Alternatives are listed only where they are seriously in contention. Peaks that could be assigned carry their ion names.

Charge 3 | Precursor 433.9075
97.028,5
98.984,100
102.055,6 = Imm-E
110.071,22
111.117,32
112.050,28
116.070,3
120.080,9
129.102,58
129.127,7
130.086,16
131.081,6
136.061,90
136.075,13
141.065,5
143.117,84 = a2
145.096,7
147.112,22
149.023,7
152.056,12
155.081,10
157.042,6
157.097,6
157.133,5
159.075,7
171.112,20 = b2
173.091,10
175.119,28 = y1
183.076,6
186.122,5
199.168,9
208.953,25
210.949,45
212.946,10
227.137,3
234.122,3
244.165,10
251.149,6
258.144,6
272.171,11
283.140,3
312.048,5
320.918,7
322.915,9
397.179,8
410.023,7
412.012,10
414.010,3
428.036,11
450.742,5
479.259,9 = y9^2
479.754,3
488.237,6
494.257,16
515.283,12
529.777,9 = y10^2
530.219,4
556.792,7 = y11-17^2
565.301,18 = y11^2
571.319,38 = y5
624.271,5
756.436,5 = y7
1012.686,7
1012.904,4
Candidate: GIATSNGKPAVER
Probability correct: 99%
Alternative assignments: none found
Modifications: none
Chemical formula: C54H94N18O19
Calculated monoisotopic mass: 1298.6943 Da
Mass error: +4.9 ppm
Intensity explained: 23%
Bond coverage: 6 of 12
Observed mass: 1298.701 Da
Order taken from the database: G1-I2, S5-N6, G7-K8, P9-E12

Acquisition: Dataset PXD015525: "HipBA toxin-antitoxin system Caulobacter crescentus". Species of origin: Caulobacter vibrioides NA1000. Cells lysed by pressure disruption, TCA/acetone protein precipitation, Lys-C/trypsin digestion, SCX fractionation, Fe-IMAC phosphopeptide enrichment; nano-LC C18 reversed phase, Q Exactive data-dependent MS/MS, positive mode. Conditions of this sample: strain: NA1000; material: cells; genotype: wild type; time: exponential phase; medium: PYE; extract: SCX fraction, IMAC phosphopeptide enrichment. The digestion used trypsin. Instrument and fragmentation method: Q Exactive, HCD.